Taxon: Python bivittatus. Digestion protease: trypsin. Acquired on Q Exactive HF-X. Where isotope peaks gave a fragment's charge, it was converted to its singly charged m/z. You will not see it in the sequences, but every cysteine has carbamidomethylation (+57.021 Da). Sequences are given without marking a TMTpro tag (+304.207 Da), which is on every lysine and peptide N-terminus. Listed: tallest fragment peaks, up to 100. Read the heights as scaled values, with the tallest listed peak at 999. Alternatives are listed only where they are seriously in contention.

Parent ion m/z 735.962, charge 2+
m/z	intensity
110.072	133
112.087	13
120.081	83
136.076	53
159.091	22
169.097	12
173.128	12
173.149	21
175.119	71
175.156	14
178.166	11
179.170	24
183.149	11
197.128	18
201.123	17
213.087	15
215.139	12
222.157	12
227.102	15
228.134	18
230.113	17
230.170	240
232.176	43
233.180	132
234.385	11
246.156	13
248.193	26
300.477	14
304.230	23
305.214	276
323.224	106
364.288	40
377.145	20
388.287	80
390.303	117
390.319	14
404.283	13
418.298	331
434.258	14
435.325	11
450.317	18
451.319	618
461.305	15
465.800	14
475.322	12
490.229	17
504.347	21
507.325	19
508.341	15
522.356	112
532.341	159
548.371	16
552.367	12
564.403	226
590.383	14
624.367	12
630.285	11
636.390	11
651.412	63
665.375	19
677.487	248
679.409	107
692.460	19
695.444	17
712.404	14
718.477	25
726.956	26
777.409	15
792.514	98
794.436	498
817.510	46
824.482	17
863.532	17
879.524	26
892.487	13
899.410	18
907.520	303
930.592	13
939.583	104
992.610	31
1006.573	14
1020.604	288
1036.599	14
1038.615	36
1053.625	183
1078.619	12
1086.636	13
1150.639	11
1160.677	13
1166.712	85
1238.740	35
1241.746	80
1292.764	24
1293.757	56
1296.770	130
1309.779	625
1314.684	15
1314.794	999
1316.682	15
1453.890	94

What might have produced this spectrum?
LNFDLLK
Reliability: 90%
Lower-ranked matches: LNFDLIK (confidence 10%)

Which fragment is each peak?
451.319  y1 +K
564.403  y2 +L
677.487  y3 +L
792.514  y4 +D
939.583  y5 +F
1053.625  y6 +N
418.298  b1 +L
532.341  b2 +N
679.409  b3 +F
794.436  b4 +D
907.520  b5 +L
1020.604  b6 +L
1036.599  y6-NH3
777.409  b4-NH3
390.303  a1
504.347  a2
651.412  a3
879.524  a5
992.610  a6
726.956  parent-H2O²⁺
377.145  int. NFD
490.229  int. NFDL
120.081  F immonium
305.214  whole tag

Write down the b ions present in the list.
b1, b2, b3, b4, b5 and b6.

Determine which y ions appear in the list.
y1, y2, y3, y4, y5 and y6.

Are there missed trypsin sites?
It has none.

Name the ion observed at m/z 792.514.
m/z 792.514 corresponds to y4, i.e. the last 4 residues (DLLK), charge 1+.